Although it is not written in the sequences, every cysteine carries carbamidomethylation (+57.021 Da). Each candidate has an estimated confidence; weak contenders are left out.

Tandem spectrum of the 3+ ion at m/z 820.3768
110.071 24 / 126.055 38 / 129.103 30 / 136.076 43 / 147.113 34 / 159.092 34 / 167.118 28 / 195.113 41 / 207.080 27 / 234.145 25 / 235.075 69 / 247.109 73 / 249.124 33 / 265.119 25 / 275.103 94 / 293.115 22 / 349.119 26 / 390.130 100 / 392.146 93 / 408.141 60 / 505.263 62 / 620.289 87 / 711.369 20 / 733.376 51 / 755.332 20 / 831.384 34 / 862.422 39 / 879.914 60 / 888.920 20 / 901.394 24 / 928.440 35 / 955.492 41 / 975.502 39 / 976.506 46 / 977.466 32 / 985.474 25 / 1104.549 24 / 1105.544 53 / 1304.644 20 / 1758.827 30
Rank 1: (ac)-SYDVPPPPMEPDHPFYSNISK - 90%
Error: -2.7 ppm; Neutral mass: 2458.109 Da; Residues whose order the peaks leave open: S1-Y2, V4-P5, P8-H13, P14-F15, Y16-I19
Peak annotations: 147.113 is y1, 234.145 is y2, 711.369 is y6, 955.492 is y8, 831.384 is y14++, 1758.827 is y15, 879.914 is y15++, 928.440 is y16++, 293.115 is b2, 408.141 is b3, 129.103 is y1-H2O, 275.103 is b2-H2O, 390.130 is b3-H2O, 265.119 is a2, 110.071 is imm(H), 136.076 is imm(Y)

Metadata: The sample was obtained from Homo sapiens. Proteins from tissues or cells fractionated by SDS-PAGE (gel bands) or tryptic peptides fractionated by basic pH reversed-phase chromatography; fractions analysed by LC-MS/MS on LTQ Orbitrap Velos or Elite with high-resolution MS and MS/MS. Sample details: clinical group: histologically normal; time: adult; material: prostate; extract: SDS-PAGE gel protein fractionation; method: gel fractionation, LTQ Orbitrap Elite; fraction: 18. Proteolysis was carried out with trypsin. Fragmentation = HCD.